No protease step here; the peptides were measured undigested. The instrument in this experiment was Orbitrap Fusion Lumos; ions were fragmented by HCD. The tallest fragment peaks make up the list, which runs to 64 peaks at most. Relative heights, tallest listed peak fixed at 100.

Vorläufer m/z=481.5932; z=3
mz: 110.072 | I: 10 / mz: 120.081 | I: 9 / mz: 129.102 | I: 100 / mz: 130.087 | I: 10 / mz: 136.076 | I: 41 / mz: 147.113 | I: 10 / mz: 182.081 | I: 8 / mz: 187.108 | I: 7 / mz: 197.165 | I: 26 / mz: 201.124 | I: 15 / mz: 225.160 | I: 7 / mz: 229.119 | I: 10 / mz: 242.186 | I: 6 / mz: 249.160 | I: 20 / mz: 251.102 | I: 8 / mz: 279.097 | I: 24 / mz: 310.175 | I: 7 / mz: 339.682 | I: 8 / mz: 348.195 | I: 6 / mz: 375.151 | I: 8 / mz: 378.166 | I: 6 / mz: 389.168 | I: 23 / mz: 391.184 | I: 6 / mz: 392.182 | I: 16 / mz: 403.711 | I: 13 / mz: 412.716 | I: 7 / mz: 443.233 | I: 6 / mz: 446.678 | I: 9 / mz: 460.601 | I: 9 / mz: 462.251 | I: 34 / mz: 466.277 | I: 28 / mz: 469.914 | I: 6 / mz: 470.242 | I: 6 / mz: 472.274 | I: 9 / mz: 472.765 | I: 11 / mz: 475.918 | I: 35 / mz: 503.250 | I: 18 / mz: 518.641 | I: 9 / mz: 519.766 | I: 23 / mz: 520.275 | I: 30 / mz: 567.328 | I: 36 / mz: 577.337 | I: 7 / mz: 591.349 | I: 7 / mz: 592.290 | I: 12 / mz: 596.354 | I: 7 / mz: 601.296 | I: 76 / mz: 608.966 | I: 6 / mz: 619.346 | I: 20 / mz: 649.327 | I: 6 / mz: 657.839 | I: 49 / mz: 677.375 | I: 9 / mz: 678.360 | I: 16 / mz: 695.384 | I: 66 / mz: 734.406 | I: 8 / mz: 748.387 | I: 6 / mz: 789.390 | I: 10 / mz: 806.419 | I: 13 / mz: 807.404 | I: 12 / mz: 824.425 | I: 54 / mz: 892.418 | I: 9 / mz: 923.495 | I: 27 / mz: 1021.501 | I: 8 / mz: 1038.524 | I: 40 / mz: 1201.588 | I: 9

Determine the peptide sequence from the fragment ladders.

With a charge of 3+, the precursor at m/z 481.5932 amounts to 1441.758 Da as a neutral molecule.

y series (read from the C-terminus; start 19.018, water plus a proton):
y1 147.113: +128.095 = K
y2 310.175: +163.062 = Y
y3 466.277: +156.102 = R
y4 567.328: +101.051 = T
y5 695.384: +128.056 = Q
y6 824.425: +129.041 = E
y7 923.495: +99.070 = V
y8 1038.524: +115.029 = D
y9 1201.588: +163.064 = Y
Delta mass, final y ion to intact peptide (MH+): 241.18 = a gap, perhaps K + L/I

b ladder from the N-terminus, baseline proton = 1.007:
b2 242.186: +241.179 = a gap, perhaps K + L/I
b4 520.275: +278.089 = a gap, perhaps D + Y, or F + M, or M + M(+15.99)
b5 619.346: +99.071 = V
b6 748.387: +129.041 = E

So far the sequence reads [gap 241.179]YDVEQTRYK, with masses in place of the unread parts.

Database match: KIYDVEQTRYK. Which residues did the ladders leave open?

- KI: calculated 241.179, observed 241.179
The whole peptide comes to 1441.757 Da, against 1441.758 measured.

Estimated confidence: 99%
Annotation: 147.113 y1+ | 310.175 y2+ | 466.277 y3+ | 567.328 y4+ | 695.384 y5+ | 348.195 y5++ | 824.425 y6+ | 412.716 y6++ | 923.495 y7+ | 462.251 y7++ | 1038.524 y8+ | 519.766 y8++ | 1201.588 y9+ | 601.296 y9++ | 657.839 y10++ | 242.186 b2+ | 520.275 b4+ | 619.346 b5+ | 748.387 b6+ | 129.102 y1-H2O+ | 130.087 y1-NH3+ | 677.375 y5-H2O+ | 678.360 y5-NH3+ | 339.682 y5-NH3++ | 806.419 y6-H2O+ | 807.404 y6-NH3+ | 403.711 y6-H2O++ | 1021.501 y8-NH3+ | 592.290 y9-H2O++ | 649.327 y10-NH3++ | 225.160 b2-NH3+ | 503.250 b4-NH3+ | 591.349 a5+ | 475.918 prec-NH3+++ | 201.124 int VE-CO | 229.119 int VE | 251.102 int YD-CO | 279.097 int YD | 378.166 int YDV | 392.182 int IYD | 136.076 immonium Y